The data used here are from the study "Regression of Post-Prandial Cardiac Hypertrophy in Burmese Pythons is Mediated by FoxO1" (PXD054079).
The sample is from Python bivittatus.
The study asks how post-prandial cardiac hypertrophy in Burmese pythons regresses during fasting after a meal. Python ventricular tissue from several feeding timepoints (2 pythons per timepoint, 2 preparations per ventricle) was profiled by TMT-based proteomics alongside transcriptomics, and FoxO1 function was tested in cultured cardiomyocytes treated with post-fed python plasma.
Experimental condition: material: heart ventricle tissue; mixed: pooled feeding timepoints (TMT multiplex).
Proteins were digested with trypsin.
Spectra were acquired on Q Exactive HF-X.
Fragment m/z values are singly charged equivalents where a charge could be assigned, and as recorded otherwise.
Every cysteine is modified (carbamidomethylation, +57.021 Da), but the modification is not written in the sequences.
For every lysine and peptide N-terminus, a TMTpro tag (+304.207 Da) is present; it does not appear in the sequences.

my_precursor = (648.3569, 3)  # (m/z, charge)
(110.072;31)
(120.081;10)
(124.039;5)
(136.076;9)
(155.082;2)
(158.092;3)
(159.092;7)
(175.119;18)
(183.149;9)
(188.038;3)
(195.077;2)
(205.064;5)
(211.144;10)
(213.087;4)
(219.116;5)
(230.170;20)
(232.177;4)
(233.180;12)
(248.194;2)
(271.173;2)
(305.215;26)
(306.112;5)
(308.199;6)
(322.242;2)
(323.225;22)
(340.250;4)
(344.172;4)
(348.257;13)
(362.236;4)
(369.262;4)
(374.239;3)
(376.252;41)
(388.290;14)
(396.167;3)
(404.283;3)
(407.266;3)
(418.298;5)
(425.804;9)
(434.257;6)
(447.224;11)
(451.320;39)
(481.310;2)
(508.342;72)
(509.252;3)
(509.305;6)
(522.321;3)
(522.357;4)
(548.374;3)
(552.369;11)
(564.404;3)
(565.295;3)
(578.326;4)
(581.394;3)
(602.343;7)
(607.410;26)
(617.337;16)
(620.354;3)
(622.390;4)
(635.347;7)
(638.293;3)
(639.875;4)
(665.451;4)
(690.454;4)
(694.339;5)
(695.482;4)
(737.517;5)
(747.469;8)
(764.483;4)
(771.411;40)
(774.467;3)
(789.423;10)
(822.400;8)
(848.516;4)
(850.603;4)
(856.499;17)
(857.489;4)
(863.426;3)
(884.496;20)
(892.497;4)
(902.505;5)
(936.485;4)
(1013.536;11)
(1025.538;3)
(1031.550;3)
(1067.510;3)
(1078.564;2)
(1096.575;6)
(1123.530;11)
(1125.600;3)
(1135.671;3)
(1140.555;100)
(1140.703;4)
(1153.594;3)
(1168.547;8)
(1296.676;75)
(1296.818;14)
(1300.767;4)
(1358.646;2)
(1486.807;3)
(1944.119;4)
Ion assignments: 451.320 [y1 +K], 508.342 [y2 +G], 607.410 [y3 +V], 376.252 [b1 +A], 578.326 [b2 +W[+15.9949]], 635.347 [b3 +G], 789.423 [b5 +PG], 902.505 [b6 +L], 1031.550 [b7 +E], 747.469 [y5-CH4SO], 848.516 [y6-CH4SO], 617.337 [b3-H2O], 771.411 [b5-H2O], 884.496 [b6-H2O], 1013.536 [b7-H2O], 348.257 [a1], 306.112 [int(TGM[+15.9949])], 159.092 [immonium W], 305.215 [intact tag]
Rank 1: AW[+15.9949]GPGLETGM[+15.9949]VGK - very likely
Modifications: oxidation on W2 and oxidation on M10; Calculated mass: 1942.0479 Da; Error: +0.5 ppm; Explained intensity: 36%; Protein: Filamin-C (FLNC, A0A9F5IMK9); Precursor neutral mass: 1942.049 Da